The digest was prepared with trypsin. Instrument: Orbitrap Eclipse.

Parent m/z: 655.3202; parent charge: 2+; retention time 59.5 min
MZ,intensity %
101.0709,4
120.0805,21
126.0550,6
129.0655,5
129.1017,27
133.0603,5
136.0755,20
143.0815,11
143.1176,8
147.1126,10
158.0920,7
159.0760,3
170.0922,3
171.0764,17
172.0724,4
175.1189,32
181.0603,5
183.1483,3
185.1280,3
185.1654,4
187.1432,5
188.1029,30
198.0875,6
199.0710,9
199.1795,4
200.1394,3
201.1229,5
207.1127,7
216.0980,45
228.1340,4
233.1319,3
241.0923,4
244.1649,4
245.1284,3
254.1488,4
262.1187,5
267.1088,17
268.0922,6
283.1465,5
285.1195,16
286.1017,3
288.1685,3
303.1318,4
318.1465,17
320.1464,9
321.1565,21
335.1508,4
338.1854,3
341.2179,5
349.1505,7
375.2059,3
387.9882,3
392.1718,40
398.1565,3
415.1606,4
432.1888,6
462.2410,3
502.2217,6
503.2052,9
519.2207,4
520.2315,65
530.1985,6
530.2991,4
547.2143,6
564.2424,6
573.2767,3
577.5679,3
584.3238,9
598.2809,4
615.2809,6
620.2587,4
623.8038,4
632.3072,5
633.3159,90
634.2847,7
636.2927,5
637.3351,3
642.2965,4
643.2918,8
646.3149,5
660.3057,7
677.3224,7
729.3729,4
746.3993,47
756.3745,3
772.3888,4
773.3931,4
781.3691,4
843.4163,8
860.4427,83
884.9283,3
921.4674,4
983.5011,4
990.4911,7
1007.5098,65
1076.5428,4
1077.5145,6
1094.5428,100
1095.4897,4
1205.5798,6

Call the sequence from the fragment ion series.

The precursor, m/z 655.3202 with charge state 2+, has neutral mass 1308.626 Da.

The y ladder begins at 19.018 (water plus a proton) and is read from the C-terminus:
y1 175.1189: +156.1011 = R
y2 335.1508: +160.0319 = C(+57.02)
y3 392.1718: +57.0210 = G
y4 520.2315: +128.0597 = Q
y5 633.3159: +113.0844 = L/I
y6 746.3993: +113.0834 = L/I
y7 860.4427: +114.0434 = N
y8 1007.5098: +147.0671 = F
y9 1094.5428: +87.0330 = S
Last y -> MH+ (whole peptide): 215.09 = a gap consistent with N + T, or Q + S

b ions in order from the N-terminus, measured from a proton (1.007):
b2 216.0980: +215.0907 = a gap consistent with N + T, or Q + S
b3 303.1318: +87.0338 = S
b5 564.2424: +261.1106 = a gap consistent with F + N
b6 677.3224: +113.0800 = L/I

These steps get as far as [215.0907 Da]SFNLLQGC(cam)R, leaving the gaps open. Read L as L or I.

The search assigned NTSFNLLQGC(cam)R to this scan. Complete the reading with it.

- NT: calculated 215.091, observed 215.0907
Peptide mass: 1308.624 Da (calculated).

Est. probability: 99%
Matched peaks:
ion	m/z
y9	1094.5428
y5	633.3159
y7	860.4427
y8	1007.5098
y4	520.2315
y6	746.3993
b2	216.0980
y3	392.1718
y1	175.1189
a2	188.1029
immonium F	120.0805
b3-H2O	285.1195
b2-NH3	199.0710
y4-NH3	503.2052
y7-NH3	843.4163
b6-NH3	660.3057
y8-NH3	990.4911
y1-NH3	158.0920
int SFN	349.1505
b6	677.3224
b2-H2O	198.0875
y9-NH3	1077.5145
b4-H2O	432.1888
b5	564.2424
b5-NH3	547.2143
y4-H2O	502.2217
parent-H2O 2+	646.3149
int NLL	341.2179
int FN	262.1187
b3	303.1318
y9-H2O	1076.5428
int NL	228.1340
y6-NH3	729.3729
immonium Q	101.0709
y2	335.1508
int NL-CO	200.1394
int FNL	375.2059
b3-NH3	286.1017